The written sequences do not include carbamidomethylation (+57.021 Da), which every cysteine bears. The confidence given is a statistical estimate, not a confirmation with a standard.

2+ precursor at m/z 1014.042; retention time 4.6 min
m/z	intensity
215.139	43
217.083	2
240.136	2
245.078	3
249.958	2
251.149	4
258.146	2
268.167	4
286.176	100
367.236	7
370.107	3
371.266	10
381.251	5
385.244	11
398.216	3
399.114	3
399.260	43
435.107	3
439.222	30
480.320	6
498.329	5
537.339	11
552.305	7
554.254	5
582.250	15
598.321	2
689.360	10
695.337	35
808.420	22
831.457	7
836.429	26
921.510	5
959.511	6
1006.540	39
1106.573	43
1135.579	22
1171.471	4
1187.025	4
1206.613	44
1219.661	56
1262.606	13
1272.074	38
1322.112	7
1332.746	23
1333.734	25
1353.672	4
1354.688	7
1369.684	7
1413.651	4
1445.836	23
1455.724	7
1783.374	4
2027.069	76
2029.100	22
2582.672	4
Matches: {"DEVTHLILFQNMINALR": 0.90}
Chemical formula: C90H147N25O26S
Monoisotopic mass: 2026.0670 Da
Explained intensity: 35%
Bond coverage: 7 of 16
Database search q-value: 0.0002
Taxon: Helicobacter pylori
Neutral mass: 2026.069 Da
What each peak is: a2 = 217.083, b2 = 245.078, a5 = 554.254, b5 = 582.250, b6 = 695.337, b7 = 808.420, y7 = 831.457, b8 = 921.510, y8 = 959.511, y9 = 1106.573, y10 = 1219.661, y11 = 1332.746, y12 = 1445.836, precursor = 2027.069

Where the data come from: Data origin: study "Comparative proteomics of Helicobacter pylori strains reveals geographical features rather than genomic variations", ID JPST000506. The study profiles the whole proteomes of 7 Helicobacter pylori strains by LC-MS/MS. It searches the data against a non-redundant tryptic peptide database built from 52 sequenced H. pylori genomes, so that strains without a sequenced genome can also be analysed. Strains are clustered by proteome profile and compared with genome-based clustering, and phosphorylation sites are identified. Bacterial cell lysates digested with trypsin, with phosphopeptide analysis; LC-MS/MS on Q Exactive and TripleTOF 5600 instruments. Conditions of this sample: organism: Helicobacter pylori. Protease: trypsin.